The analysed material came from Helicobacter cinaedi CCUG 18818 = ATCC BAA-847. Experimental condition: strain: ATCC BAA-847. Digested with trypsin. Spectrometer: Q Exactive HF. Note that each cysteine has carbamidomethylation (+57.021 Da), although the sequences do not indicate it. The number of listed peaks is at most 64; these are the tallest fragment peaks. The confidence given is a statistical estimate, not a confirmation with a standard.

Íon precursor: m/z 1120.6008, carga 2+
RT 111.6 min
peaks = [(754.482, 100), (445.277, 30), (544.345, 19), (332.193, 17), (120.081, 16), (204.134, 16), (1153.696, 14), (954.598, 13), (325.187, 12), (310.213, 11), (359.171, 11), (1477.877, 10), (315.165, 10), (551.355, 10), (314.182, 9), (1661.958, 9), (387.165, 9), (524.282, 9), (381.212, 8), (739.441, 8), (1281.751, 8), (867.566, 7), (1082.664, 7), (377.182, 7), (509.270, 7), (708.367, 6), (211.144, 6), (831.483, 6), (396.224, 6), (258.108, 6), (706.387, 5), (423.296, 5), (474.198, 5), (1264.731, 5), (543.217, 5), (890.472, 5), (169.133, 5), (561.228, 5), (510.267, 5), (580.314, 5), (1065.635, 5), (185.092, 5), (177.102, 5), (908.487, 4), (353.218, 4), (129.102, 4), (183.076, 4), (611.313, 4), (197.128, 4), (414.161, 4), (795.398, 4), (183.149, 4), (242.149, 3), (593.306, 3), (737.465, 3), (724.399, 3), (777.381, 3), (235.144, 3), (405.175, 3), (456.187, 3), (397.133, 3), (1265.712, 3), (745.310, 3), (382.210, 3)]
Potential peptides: {"EAGFSSPSPVQAQSIPIVLQGK": 0.99}
Elemental formula: C100H162N26O32 | Theoretical neutral mass: 2239.1848 Da | Mass error: +1.0 ppm | Bonds covered: 14 of 21 | Source protein: ATP-dependent RNA helicase (deaD, A0AAI8QGY4) | Order not shown by the fragments: E1-G3, P7-S8, P9-V10, P16-I17, G21-K22
Assigned peaks: 120.081 is imm F, 129.102 is y1-H2O, 169.133 is internal PV-CO, 183.076 is b2-H2O, 183.149 is internal IP-CO, 185.092 is internal SP, 197.128 is internal PV, 204.134 is y2, 211.144 is internal IP, 242.149 is internal LQ, 258.108 is b3, 310.213 is internal PIV, 314.182 is y3-H2O, 315.165 is y3-NH3, 325.187 is internal PVQ, 332.193 is y3, 377.182 is a4, 381.212 is internal PSPV, 387.165 is b4-H2O, 396.224 is internal PVQA, 405.175 is b4, 423.296 is internal IPIV, 445.277 is y4, 474.198 is b5-H2O, 509.270 is internal PSPVQ, 524.282 is internal PVQAQ, 544.345 is y5, 551.355 is internal PIVLQ, 561.228 is b6-H2O, 611.313 is internal PVQAQS, 739.441 is y14^2, 745.310 is b8-H2O, 754.482 is y7, 831.483 is y16^2, 867.566 is y8, 954.598 is y9, 1065.635 is y10-NH3, 1082.664 is y10, 1153.696 is y11, 1264.731 is y12-NH3, 1281.751 is y12, 1477.877 is y14, 1661.958 is y16